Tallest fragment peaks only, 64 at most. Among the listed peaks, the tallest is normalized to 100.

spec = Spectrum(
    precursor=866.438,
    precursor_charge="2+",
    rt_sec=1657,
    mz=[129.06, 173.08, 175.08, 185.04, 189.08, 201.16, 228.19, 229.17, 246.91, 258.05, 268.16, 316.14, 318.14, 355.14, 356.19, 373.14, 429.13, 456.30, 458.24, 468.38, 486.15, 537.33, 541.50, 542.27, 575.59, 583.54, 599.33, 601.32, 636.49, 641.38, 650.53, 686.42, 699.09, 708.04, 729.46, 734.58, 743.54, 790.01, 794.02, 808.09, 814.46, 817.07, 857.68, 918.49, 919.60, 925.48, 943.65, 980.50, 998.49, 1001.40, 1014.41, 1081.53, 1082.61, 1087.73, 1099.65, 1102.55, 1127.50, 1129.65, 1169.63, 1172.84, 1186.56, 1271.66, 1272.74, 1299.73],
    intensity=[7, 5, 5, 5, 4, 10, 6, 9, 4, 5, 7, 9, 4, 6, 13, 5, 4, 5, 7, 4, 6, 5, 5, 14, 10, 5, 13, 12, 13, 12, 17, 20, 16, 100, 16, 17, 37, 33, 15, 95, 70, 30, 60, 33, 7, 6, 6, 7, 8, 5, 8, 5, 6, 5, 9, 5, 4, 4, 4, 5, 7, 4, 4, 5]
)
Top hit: RAQWGSKPSTSLDAEV (0.99)
Modified residues: none | Elemental formula: C74H118N22O26 | Explained intensity: 65% | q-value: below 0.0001 | Protein: Ladinin-1 (Lad1, P57016) | Order taken from the database: R1-A2, P8-S9
Marked peaks:
318.14: y(3)
918.49: y(9)
228.19: b(2)
356.19: b(3)
542.27: b(4)
599.33: b(5)
686.42: b(6)
814.46: b(7)
998.49: b(9)
1099.65: b(10)
1186.56: b(11)
1299.73: b(12)
650.53: b(12)++
708.04: b(13)++
743.54: b(14)++
808.09: b(15)++
229.17: y(2)-H2O
980.50: b(9)-H2O
1081.53: b(10)-H2O
1082.61: b(10)-NH3
1169.63: b(11)-NH3
641.38: b(12)-H2O++
129.06: a(1)
734.58: y(7) or b(14)-H2O++
857.68: p-H2O++
919.60: y(9) isotope

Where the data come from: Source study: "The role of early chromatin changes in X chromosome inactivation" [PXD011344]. Species of origin: Mus musculus. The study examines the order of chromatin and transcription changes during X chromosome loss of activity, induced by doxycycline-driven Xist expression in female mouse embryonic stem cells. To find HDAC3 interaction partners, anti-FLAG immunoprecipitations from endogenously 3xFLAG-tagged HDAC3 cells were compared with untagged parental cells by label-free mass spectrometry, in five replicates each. Sample conditions: strain: TX1072 female embryonic stem cell line or derived clone; material: embryonic stem cell nuclear extract; extract: anti-FLAG immunoprecipitation, on-bead digest. The proteins underwent trypsin digestion. Spectra were recorded on Orbitrap Fusion using HCD fragmentation. Fragment masses are of low resolution, good to about 0.5 m/z.